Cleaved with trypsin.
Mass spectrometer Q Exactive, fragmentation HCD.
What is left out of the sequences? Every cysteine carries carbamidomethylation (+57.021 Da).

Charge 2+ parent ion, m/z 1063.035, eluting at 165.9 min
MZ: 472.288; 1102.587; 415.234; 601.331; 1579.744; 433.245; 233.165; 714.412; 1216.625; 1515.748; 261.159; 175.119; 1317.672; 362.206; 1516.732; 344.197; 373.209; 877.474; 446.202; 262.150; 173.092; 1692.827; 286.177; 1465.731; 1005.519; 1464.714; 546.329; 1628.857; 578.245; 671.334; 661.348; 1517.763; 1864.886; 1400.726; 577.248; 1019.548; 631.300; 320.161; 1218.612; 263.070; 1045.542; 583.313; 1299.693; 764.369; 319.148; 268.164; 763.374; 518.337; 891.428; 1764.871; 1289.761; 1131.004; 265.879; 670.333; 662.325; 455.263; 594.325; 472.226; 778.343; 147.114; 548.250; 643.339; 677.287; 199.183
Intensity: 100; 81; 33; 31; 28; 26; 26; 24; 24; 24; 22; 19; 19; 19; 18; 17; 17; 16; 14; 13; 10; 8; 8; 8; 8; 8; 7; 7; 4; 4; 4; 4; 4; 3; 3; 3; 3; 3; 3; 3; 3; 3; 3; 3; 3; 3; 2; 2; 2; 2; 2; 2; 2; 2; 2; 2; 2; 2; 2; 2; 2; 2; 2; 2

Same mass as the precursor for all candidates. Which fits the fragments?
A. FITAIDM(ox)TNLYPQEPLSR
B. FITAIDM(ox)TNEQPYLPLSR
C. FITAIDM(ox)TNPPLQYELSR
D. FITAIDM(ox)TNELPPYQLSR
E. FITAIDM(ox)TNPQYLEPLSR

The answer is E. Count the b and y ions that match: 16 for A, 15 for B, 15 for C, 14 for D and 19 for E.

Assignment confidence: confident, 99%
Assignments: int TA 173.092, y1 175.119, a2 233.165, b2 261.159, y2 262.150, int DM(ox) 263.070, int ITA-H2O 268.164, int ITA 286.177, b3-H2O 344.197, b3 362.206, b4-H2O 415.234, b4 433.245, y4-NH3 455.263, y4 472.288, b5 546.329, y5-H2O 583.313, y5 601.331, b6-H2O 643.339, b6 661.348, y6 714.412, y7 877.474, b8-H2O 891.428, y8 1005.519, y9 1102.587, y10 1216.625, y11 1317.672, y12 1464.714, y13-CH4SO 1515.748, y13 1579.744, y14 1692.827, y16 1864.886